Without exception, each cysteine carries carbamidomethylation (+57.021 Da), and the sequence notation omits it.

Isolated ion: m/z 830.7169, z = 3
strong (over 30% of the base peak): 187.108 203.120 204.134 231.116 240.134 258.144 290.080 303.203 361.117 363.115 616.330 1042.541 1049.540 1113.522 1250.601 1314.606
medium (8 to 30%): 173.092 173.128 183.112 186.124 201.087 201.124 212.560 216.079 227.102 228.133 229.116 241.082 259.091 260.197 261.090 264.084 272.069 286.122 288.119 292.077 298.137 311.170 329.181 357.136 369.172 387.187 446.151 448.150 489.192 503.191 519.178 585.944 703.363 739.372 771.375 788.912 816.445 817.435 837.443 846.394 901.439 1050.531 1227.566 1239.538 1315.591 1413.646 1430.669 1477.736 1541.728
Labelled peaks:
186.124,y2-H2O
187.108,b2
204.134,y2
228.133,int(VGA)
240.134,b3-H2O
258.144,b3
288.119,int(SAE)
303.203,y3
329.181,int(ATVG)
361.117,int(AEC)
363.115,int(CMA)
369.172,b4-H2O
387.187,b4
448.150,int(SAEC)
739.372,y15-CH4SO++
771.375,y15++
901.439,y8
1049.540,y10-CH4SO
1113.522,y10
1227.566,y11
1314.606,y12
1477.736,y15-CH4SO
1541.728,y15
Best hit: VSAECMATVGAVSNPDHM(+15.99)NTVVGK (90%)
Formula: C101H168N30O37S3
Precursor error: -2.4 ppm
Explained intensity: 45%
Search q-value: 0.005
From protein: Large ribosomal subunit protein uL2 (rplB, N0BCE6)
Protein positions: 184-207

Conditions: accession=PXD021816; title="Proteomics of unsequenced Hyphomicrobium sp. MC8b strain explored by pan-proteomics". Sample from Hyphomicrobium sp. MC8b. Experimental condition: strain: MC8b; material: cells; medium: mineral minimal medium; time: exponential phase; genome: PRJEB40967. enzyme=trypsin. Tandem mass spectra were obtained on Q Exactive HF.